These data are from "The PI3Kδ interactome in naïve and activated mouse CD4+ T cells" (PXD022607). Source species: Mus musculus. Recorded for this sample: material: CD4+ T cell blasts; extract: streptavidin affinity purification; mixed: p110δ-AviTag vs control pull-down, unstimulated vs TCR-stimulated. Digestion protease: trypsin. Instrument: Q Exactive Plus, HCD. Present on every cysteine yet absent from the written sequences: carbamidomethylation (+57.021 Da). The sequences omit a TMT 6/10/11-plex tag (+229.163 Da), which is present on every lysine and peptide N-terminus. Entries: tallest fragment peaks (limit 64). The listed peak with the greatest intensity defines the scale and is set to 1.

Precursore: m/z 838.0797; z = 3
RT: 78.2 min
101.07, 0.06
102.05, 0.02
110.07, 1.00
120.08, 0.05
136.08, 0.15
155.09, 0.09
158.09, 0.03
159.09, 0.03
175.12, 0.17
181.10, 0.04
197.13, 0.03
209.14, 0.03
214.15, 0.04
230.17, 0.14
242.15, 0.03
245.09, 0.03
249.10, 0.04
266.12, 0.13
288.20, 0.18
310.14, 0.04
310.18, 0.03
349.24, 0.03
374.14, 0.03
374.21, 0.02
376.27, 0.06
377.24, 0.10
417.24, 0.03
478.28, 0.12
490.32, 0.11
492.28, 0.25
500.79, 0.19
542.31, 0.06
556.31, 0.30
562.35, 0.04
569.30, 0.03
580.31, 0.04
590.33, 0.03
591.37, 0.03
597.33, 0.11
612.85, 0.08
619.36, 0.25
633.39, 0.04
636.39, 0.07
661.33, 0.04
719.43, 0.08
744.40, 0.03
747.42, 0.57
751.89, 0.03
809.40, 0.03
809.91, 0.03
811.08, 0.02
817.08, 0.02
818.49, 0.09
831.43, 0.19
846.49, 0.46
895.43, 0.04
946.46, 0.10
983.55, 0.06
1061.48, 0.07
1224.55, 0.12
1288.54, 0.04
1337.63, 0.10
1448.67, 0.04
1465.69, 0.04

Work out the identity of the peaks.
101.07 is imm. Q, 102.05 is imm. E, 110.07 is imm. H, 120.08 is imm. F, 136.08 is imm. Y, 158.09 is y(1)-NH3, 175.12 is y(1), 214.15 is internal QL-CO, 230.17 is intact tag, 242.15 is internal QL, 245.09 is internal PM(+15.99), 266.12 is internal HQ, 288.20 is y(2), 349.24 is a(1), 374.14 is internal PM(+15.99)E, 377.24 is b(1), 417.24 is y(3), 490.32 is b(2), 492.28 is b(6)²⁺, 556.31 is b(7)²⁺, 591.37 is a(3), 597.33 is y(5)-CH4SO, 612.85 is b(8)²⁺, 619.36 is b(3), 661.33 is y(5), 719.43 is a(4), 744.40 is y(6)-CH4SO, 747.42 is b(4), 751.89 is b(10)²⁺, 809.40 is b(11)²⁺, 809.91 is b(11)²⁺ iso1, 818.49 is a(5), 831.43 is y(7)-CH4SO, 846.49 is b(5), 895.43 is y(7), 946.46 is y(8)-CH4SO, 983.55 is b(6), 1061.48 is y(9)-CH4SO, 1224.55 is y(10)-CH4SO, 1288.54 is y(10), 1337.63 is y(11)-CH4SO, 1465.69 is y(12)-CH4SO

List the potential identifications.
FLEQVHQLYDDSFPM(+15.99)EIR [0.99]

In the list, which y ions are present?
y1, y2, y3, y5, y7 and y10.

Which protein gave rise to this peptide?
Signal transducer and activator of transcription 1 (Stat1, P42225), residues 14 to 31.

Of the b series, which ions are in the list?
b1, b2, b3, b4, b5, b6, b7, b8, b10 and b11.

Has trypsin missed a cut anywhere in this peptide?
None present.